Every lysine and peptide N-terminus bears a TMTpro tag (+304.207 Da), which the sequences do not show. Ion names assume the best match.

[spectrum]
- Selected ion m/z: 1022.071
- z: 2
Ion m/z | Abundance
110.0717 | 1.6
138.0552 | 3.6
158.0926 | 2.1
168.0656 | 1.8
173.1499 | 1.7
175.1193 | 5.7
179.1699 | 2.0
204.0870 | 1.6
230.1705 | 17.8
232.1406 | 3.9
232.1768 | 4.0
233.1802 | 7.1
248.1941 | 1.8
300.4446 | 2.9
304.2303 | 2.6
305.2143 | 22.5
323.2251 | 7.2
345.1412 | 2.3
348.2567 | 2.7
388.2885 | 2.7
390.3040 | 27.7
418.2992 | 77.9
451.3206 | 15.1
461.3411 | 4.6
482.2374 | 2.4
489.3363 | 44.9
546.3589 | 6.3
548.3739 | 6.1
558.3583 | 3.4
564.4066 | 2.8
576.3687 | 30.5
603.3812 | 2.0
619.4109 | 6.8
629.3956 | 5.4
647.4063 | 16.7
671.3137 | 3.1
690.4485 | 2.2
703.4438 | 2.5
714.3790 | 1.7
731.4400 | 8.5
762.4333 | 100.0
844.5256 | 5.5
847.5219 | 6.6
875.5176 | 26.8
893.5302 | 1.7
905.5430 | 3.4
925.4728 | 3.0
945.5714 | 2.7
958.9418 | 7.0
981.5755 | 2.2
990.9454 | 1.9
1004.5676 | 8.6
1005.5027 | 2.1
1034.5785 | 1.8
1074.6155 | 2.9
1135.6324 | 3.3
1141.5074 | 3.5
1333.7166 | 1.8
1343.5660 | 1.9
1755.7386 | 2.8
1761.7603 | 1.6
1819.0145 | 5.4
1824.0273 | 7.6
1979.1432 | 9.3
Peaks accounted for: 451.32: y1; 564.41: y2; 418.30: b1; 546.36: b2; 603.38: b3; 731.44: b4; 844.53: b5; 945.57: b6; 1074.62: b7; 905.54: y6-CH4SO; 1034.58: y7-CH4SO; 1135.63: y8-CH4SO; 390.30: a1; 703.44: a4; 305.21: tag ion
Interpretation: LQGQITEGSNM[Oxidation]IK [0.99]
Modified residues: oxidation on M11
Formula: C75[13C]14H153N19[15N]4O28S
Calculated monoisotopic mass: 2042.1327 Da
Bond coverage: 9 of 12
Species: Homo sapiens
Observed mass: 2042.127 Da

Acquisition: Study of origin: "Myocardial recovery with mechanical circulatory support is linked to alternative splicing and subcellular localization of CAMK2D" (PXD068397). Sample origin: Homo sapiens. Proteins were digested with trypsin. Mass spectrometer: Q Exactive HF-X. Where isotope peaks gave a fragment's charge, it was converted to its singly charged m/z.